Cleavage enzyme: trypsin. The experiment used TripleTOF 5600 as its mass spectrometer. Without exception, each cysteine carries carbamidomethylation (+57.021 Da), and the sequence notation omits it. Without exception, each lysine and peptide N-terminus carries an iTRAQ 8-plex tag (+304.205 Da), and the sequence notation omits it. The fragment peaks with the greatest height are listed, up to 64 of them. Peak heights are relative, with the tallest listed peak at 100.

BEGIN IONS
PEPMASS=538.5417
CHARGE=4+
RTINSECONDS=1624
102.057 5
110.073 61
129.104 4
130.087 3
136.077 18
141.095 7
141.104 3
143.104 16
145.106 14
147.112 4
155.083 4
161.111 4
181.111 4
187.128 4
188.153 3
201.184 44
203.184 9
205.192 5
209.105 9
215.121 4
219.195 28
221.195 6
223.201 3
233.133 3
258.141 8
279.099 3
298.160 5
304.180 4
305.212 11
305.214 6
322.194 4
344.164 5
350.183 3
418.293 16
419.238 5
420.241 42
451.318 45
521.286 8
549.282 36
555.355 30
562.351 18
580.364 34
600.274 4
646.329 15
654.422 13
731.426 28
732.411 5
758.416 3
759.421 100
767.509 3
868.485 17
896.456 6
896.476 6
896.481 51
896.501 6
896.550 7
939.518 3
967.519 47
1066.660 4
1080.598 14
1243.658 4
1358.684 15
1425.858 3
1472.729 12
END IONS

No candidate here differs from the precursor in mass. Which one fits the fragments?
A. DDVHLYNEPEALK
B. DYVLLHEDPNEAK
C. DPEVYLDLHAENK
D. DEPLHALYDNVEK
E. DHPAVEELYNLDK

Answer: D

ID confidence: 99%
Assigned peaks:
* 110.07 = immonium H
* 136.08 = immonium Y
* 209.11 = int HA
* 279.10 = int YD
* 305.21 = tag ion
* 419.24 = int PLHA
* 420.24 = b1
* 451.32 = y1
* 521.29 = a2
* 549.28 = b2
* 562.35 = y2-18
* 580.36 = y2
* 646.33 = b3
* 731.43 = a4
* 759.42 = b4
* 868.49 = a5
* 896.48 = b5
* 939.52 = a6
* 967.52 = b6
* 1080.60 = b7
* 1243.66 = b8
* 1358.68 = b9
* 1472.73 = b10